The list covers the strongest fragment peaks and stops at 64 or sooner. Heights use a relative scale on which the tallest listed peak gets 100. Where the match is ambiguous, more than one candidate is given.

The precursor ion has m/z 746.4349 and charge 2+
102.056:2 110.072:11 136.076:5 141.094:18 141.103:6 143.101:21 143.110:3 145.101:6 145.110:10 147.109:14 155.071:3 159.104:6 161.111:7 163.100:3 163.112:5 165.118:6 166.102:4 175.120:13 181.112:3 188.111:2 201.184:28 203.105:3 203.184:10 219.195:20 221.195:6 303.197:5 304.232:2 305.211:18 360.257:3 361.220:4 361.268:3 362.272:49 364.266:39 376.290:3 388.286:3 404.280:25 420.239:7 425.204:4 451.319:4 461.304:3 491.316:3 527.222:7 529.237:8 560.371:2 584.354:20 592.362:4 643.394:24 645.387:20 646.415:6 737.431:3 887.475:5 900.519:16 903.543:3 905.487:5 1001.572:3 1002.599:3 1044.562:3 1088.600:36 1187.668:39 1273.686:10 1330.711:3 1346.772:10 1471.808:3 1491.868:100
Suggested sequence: [iTRAQ8plex]-VSTPTLVEVSR - 99%
Neutral mass: 1490.855 Da; Peptide ends: one end was not made by the enzyme; Order not fixed by the main ion series: P4-L6, V9-S10
Identified fragments: 102.06 is Imm-E; 175.12 is y1+; 305.21 is tag ion; 361.22 is y3+; 376.29 is a1+; 404.28 is b1+; 491.32 is b2+; 592.36 is b3+; 737.43 is parent-H2O++; 900.52 is y8+; 903.54 is b6+; 1001.57 is y9+; 1002.60 is b7+; 1088.60 is y10+; 1491.87 is parent+

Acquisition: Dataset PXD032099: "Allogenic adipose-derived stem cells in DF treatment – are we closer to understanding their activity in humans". The sample is from Homo sapiens. The proteins underwent trypsin digestion. Which instrument? Q Exactive. Fragments with a clear isotope pattern were recalculated as singly charged ions.